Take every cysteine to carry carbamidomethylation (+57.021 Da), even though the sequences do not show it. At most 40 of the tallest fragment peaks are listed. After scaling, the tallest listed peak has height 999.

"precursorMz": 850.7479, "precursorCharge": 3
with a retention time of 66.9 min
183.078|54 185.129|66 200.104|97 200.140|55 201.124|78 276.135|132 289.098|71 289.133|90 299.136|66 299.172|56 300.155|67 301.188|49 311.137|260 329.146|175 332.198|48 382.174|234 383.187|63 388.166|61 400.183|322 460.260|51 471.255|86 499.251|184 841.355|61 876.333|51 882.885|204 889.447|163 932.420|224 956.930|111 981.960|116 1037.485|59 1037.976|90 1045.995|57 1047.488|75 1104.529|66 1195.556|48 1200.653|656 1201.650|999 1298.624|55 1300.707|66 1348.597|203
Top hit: ALFQQVVGACKPCSDPNLSMAEK
How sure: 0.90
Mods: only the fixed ones; Explained intensity: 23%; Bond coverage: 8 of 22; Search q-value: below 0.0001; From protein: Dedicator of cytokinesis protein 3 (Dock3, Q8CIQ7); Residues: 1808-1830; Species: Mus musculus; Observed mass: 2549.222 Da; Order not fixed by the main ion series: A1-L2, G8-K11, P12-D15, P16-K23
Peak identities: y17++ = 932.420, y16++ = 882.885, y12 = 1348.597, y8 = 889.447, y18++ = 981.960, int GAC = 289.098, b2 = 185.129, int VGAC = 388.166, y19-NH3++ = 1037.485, y19++ = 1045.995, b4 = 460.260, b3 = 332.198
Probably co-isolated: EAQAVPATLQELEATK, charge 2, m/z 849.96; its peaks: b3 = 329.146, b4 = 400.183, b5 = 499.251, y11 = 1200.653

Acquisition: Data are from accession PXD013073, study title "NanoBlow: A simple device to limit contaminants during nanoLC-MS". Species: Mus musculus. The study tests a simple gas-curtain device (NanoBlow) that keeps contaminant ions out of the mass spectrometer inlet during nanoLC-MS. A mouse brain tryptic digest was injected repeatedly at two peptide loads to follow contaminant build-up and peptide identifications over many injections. Proteolysis was carried out with trypsin. Instrument = Q Exactive; fragmentation = HCD.